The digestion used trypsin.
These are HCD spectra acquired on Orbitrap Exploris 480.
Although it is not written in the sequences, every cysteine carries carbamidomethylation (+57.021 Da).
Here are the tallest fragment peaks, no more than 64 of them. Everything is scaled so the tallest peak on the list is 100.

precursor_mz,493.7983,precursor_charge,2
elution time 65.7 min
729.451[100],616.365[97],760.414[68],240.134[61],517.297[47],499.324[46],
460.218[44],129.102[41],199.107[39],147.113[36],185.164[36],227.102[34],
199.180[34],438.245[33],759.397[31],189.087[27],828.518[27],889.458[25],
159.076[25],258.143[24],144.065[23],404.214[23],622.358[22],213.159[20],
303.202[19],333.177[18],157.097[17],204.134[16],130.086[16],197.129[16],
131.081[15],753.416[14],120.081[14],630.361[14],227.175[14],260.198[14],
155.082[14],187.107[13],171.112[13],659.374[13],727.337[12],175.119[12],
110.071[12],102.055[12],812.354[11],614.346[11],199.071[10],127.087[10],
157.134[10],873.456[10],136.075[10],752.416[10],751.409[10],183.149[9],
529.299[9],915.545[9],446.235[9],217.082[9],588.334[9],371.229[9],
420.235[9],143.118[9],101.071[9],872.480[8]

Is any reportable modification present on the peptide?
Negative.

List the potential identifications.
ASVIVLAGEK - 99%

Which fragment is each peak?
{"y1": 147.11, "y3": 333.18, "y4": 404.21, "y5": 517.30, "y6": 616.37, "y7": 729.45, "y8": 828.52, "y9": 915.55, "b2": 159.08, "b3": 258.14, "b4": 371.23, "y1-H2O": 129.10, "y1-NH3": 130.09, "b3-H2O": 240.13, "a2": 131.08, "imm. E": 102.06}
Further peaks fit a co-eluting peptide: IIEAIAEAR/2 at m/z 493.29, with y1 175.12, b2 227.18, y4 446.24, y6 630.36, y7 759.40, y8 872.48